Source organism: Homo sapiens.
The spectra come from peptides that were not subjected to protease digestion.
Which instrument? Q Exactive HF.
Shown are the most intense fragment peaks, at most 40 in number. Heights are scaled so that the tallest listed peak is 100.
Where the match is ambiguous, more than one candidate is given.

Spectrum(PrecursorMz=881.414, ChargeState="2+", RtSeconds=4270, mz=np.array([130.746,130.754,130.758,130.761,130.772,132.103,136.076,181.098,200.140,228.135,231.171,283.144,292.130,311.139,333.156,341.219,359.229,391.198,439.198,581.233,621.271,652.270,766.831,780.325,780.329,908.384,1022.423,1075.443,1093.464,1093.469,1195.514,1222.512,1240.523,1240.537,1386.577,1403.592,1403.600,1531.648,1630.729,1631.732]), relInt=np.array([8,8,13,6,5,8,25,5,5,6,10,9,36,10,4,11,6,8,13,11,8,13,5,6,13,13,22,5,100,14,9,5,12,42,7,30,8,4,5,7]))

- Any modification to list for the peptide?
  No modifications to list.

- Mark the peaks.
  132.103 [y1 +L] | 231.171 [y2 +V] | 359.229 [y3 +Q] | 581.233 [b5] | 652.270 [b6 +A] | 780.329 [b7 +Q] | 908.384 [b8 +Q] | 1022.423 [b9 +N] | 1093.464 [b10 +A] | 1240.537 [b11 +F] | 1403.600 [b12 +Y] | 1531.648 [b13 +Q] | 1630.729 [b14 +V] | 341.219 [y3-H2O] | 1386.577 [b12-NH3] | 200.140 [int(QV-CO)] | 228.135 [int(QV)] | 283.144 [int(FY-CO)] | 292.130 [int(YQ)] | 311.139 [int(FY)] | 333.156 [int(NAF)] | 391.198 [int(YQV)] | 439.198 [int(FYQ)] | 136.076 [immonium Y] | 1631.732 [b14+i]

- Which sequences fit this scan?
  AQHDEAQQNAFYQVL
Certainty: confident

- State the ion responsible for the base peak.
  The peak at m/z 1093.464 belongs to b10, i.e. the first 10 residues (AQHDEAQQNA), charge 1+.

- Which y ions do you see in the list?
  y1, y2 and y3.

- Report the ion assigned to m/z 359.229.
  At m/z 359.229 the ion is y3, which denotes the last 3 residues (QVL), charge 1+.